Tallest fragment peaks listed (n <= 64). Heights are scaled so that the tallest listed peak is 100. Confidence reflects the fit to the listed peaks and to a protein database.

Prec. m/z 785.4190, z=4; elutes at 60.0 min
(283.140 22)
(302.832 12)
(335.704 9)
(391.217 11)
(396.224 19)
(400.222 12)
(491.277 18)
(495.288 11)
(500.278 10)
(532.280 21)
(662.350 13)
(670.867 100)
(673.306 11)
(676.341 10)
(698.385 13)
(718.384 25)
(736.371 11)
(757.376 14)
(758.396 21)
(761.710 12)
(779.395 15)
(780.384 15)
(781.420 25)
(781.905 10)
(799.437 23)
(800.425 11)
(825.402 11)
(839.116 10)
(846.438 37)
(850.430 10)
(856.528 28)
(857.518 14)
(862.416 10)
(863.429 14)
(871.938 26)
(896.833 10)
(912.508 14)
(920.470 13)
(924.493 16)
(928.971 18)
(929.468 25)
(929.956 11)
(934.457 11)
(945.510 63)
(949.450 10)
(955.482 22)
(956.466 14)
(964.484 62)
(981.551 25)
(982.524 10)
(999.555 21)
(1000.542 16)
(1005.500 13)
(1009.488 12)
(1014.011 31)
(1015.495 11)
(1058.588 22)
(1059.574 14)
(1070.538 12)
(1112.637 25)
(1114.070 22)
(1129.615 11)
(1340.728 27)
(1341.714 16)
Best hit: VTNRNITLSLVANPSHLEAVDPVVQGKTK, carrying a calcium ion in place of two protons (+37.947 Da) at an undetermined site, probability 40%
Labelled peaks: 856.528: y8, 1009.488: y9, 871.938: y16^2, 928.971: y17^2, 964.484: y18^2, 1014.011: y19^2, 676.341: y19^3, 1070.538: y20^2, 1114.070: y21^2, 698.385: b6, 799.437: b7, 400.222: b7^2, 912.508: b8, 999.555: b9, 500.278: b9^2, 1112.637: b10, 761.710: b21^3, 863.429: y16-17^2, 955.482: y18-18^2, 1005.500: y19-17^2, 781.420: b7-18, 391.217: b7-18^2, 981.551: b9-18, 982.524: b9-17, 491.277: b9-18^2, 283.140: int ANP, 929.468: y17^2 iso1

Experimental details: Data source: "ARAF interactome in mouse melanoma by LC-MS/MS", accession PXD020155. Sampled organism(s): Mus musculus. Digestion enzyme: trypsin. MS instrument: Q Exactive HF-X | fragmentation: HCD.